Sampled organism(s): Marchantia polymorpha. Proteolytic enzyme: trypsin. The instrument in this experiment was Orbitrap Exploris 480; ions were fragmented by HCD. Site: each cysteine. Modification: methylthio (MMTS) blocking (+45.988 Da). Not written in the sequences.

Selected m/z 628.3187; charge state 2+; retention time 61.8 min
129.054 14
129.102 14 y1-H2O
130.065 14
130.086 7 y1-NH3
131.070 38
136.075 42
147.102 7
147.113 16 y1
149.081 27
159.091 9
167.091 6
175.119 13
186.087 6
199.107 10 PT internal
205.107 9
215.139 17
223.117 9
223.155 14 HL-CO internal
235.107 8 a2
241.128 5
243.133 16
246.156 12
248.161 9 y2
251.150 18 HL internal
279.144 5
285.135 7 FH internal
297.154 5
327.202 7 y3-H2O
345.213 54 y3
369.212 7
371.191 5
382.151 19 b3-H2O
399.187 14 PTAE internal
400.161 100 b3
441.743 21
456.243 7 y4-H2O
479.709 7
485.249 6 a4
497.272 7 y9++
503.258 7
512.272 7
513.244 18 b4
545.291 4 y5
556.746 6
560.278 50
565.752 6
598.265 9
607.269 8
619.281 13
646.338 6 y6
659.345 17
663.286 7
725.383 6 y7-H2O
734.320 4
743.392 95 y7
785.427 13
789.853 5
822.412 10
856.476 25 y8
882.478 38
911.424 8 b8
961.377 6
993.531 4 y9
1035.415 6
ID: DFHLPTAEPTK 99%
Modified residues: none; Mass error: -1.3 ppm; Cleavages seen: 8 of 10